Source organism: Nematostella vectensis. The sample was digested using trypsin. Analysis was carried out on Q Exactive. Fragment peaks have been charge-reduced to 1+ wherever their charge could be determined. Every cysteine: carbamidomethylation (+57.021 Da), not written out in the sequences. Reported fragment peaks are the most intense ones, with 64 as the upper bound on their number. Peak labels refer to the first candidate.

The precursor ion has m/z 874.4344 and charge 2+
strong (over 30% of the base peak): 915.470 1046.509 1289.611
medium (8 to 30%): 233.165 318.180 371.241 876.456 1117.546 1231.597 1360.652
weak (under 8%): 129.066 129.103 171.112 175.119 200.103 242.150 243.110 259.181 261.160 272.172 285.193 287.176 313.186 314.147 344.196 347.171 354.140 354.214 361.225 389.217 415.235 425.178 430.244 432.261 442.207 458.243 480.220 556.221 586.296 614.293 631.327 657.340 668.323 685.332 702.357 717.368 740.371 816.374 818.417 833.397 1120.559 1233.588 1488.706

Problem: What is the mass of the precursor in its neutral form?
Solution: 1746.854 Da, which is the difference m/z − 1.00728 multiplied by 2.

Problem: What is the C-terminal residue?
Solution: It is arginine (R).

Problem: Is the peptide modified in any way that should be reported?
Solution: Negative.

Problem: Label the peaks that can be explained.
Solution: 175.119 [y(1) +R], 371.241 [y(3) +PV], 717.368 [y(6) +SCV], 818.417 [y(7) +T], 915.470 [y(8) +P], 458.243 [y(8)++], 1046.509 [y(9) +M], 1117.546 [y(10) +A], 1231.597 [y(11) +N], 261.160 [b(2) +FL], 318.180 [b(3) +G], 389.217 [b(4) +A], 631.327 [b(7) +AGN], 702.357 [b(8) +A], 833.397 [b(9) +M], 354.214 [y(3)-NH3], 614.293 [b(7)-NH3], 685.332 [b(8)-NH3], 816.374 [b(9)-NH3], 233.165 [a(2)], 361.225 [a(4)], 129.066 [internal-GA], 171.112 [internal-LG], 200.103 [internal-GAA], 242.150 [internal-LGA], 243.110 [internal-AGN], 313.186 [internal-LGAA], 314.147 [internal-AAGN]

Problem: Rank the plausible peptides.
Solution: FLGAAGNAMPTSCVPVR
Probability correct: 99%
Lower-ranked matches: nothing close

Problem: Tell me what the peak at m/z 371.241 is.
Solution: The peak at m/z 371.241 belongs to y(3), i.e. the last 3 residues (PVR), charge 1+.

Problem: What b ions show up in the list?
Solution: b2, b3, b4, b7, b8 and b9.